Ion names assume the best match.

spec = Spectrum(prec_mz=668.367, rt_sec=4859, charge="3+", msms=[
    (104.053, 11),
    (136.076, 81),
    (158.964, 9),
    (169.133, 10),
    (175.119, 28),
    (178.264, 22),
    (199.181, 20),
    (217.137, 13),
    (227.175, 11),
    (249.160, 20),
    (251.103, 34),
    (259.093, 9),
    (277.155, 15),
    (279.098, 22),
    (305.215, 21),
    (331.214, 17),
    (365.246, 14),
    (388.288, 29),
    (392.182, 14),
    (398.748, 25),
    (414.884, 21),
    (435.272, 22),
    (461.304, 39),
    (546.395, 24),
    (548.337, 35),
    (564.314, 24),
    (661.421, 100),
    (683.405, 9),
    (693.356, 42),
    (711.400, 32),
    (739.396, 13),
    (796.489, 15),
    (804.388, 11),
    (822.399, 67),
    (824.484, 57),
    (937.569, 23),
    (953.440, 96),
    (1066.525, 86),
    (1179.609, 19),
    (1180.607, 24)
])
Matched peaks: 175.12: y1 +R; 435.27: y3 +FI; 564.31: y4 +E; 693.36: y5 +E; 822.40: y6 +E; 953.44: y7 +M; 1066.53: y8 +L; 1179.61: y9 +L; 546.40: b2 +IK[TMTpro]; 661.42: b3 +D; 331.21: b3 2+; 824.48: b4 +Y; 937.57: b5 +L; 804.39: y6-H2O; 796.49: a4; 199.18: int. LL-CO; 227.18: int. LL; 249.16: int. YL-CO; 251.10: int. DY-CO; 259.09: int. EE; 277.16: int. YL; 279.10: int. DY; 392.18: int. DYL; 548.34: int. K[TMTpro]D; 711.40: int. K[TMTpro]DY; 104.05: immonium M; 136.08: immonium Y; 305.22: cleaved tag; 1180.61: y9 13C
Peptide call: IK[TMTpro]DYLLMEEEFIR - confident, 99%
Calculated monoisotopic mass: 2002.0770 Da; Intensity explained: 83%; Bond coverage: 10 of 12; From protein: 26S proteasome regulatory subunit 4 (Psmc1, P62192); Residues the ladder does not order: I1-K2, F11-I12

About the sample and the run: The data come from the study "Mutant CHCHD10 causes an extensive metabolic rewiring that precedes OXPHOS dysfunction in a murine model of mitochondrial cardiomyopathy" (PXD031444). This one is from Mus musculus. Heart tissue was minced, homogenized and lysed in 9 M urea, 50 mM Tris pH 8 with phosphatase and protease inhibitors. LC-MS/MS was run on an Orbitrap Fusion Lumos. Experimental condition: material: heart. Protease: trypsin. Fragment spectra were generated by HCD and measured on Orbitrap Fusion Lumos.